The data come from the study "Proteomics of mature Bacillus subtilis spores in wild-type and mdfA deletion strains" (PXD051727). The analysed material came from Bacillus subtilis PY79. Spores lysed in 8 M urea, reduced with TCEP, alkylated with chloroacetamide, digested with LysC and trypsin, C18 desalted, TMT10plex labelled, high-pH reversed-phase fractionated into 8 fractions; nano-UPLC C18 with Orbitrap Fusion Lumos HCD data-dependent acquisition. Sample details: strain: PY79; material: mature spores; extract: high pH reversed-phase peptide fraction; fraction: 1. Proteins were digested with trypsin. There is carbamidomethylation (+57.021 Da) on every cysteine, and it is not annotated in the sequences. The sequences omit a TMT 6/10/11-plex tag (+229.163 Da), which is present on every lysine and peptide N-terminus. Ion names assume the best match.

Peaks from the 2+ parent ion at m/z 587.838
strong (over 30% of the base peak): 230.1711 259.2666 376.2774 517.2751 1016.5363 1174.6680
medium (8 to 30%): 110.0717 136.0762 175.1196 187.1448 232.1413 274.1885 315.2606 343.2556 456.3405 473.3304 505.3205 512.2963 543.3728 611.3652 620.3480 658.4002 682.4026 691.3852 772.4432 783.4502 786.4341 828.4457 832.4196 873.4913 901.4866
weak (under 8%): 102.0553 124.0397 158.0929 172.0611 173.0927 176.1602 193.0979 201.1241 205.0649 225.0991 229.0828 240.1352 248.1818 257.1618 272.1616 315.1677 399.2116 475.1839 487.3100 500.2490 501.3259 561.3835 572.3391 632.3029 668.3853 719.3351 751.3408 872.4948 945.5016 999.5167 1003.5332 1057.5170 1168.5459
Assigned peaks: imm E at 102.06, y1-NH3 at 158.09, y1 at 175.12, intact tag at 230.17, y2-NH3 at 257.16, y2 at 274.19, a1 at 315.26, b1 at 343.26, b2 at 456.34, y4-NH3 at 500.25, y4 at 517.28, b3 at 543.37, y5 at 632.30, b4 at 658.40, y6 at 719.34, b5 at 772.44, y7 at 832.42, a6 at 873.49, b6 at 901.49, precursor at 1174.67
ID: ILSN[Deamidated]NEVR (confidence 0.99)
Modifications: deamidation on N4; Formula: C47[13C]4H88N13[15N]O17; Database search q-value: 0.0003